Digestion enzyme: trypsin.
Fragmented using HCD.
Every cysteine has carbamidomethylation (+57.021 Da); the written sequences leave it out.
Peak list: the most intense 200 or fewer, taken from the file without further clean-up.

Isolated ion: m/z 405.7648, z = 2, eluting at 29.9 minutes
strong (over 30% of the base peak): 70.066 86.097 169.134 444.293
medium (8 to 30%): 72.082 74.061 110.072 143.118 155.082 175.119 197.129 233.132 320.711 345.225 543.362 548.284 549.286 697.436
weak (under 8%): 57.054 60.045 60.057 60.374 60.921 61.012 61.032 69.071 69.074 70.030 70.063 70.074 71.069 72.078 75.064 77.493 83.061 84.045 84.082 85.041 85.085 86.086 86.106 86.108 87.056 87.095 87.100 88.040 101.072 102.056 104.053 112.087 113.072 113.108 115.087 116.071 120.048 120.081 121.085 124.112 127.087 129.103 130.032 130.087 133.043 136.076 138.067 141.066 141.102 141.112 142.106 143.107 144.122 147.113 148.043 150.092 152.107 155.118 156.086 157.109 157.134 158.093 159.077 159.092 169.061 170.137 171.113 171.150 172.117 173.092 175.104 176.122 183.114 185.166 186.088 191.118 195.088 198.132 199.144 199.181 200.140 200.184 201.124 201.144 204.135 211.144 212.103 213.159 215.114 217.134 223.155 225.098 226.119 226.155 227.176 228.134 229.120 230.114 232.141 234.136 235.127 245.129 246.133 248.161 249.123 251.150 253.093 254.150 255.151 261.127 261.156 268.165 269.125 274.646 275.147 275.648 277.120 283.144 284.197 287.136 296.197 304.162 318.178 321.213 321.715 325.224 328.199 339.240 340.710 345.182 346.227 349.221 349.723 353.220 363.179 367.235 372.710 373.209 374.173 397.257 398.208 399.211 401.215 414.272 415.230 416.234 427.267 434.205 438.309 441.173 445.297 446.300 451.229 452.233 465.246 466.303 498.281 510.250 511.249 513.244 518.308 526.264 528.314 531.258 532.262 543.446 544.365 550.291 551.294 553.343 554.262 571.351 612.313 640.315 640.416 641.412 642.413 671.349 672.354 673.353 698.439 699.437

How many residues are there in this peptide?
Its length is 8 residues.

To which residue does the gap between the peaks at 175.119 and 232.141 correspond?
The gap equals 57.022 and corresponds to glycine (G), which has a residue mass of 57.021.

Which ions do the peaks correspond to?
86.097 → imm. L/I
70.066 → imm. P
169.134 → PV-CO internal
444.293 → y4+
320.711 → y6++
697.436 → y7+
543.362 → y5+
72.082 → imm. V
175.119 → y1+
345.225 → y3+
197.129 → PV internal
143.118 → a2+
155.082 → GP internal
445.297 → y4+ iso1
640.416 → y6+
171.113 → b2+
698.439 → y7+ iso1
127.087 → GP-CO internal
321.213 → y6++ iso1
254.150 → GPV internal
170.137 → PV-CO internal iso1
232.141 → y2+
544.365 → y5+ iso1
296.197 → PVV internal
346.227 → y3+ iso1
71.069 → imm. P iso1
112.087 → imm. R-NH3
158.093 → y1-NH3+
215.114 → y2-NH3+
185.166 → VI-CO internal
328.199 → y3-NH3+
353.220 → GPVV internal
198.132 → PV internal iso1
349.221 → y7++
268.165 → b3+
699.437 → y7+ iso2
321.715 → y6++ iso2
446.300 → y4+ iso2
176.122 → y1+ iso1
199.144 → VV internal
339.240 → a4+
349.723 → y7++ iso1
255.151 → GPV internal iso1
438.309 → a5+
340.710 → y7-NH3++
213.159 → VI internal
144.122 → a2+ iso1
427.267 → y4-NH3+
157.109 → y1-H2O+
466.303 → b5+
172.117 → b2+ iso1
367.235 → b4+
171.150 → VV-CO internal
156.086 → GP internal iso1

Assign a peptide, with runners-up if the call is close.
IGPVVIGR (99%)

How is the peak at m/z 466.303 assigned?
The ion at m/z 466.303 is b5+, corresponding to the first 5 residues (IGPVV), charge 1+.

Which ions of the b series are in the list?
b2, b3, b4 and b5.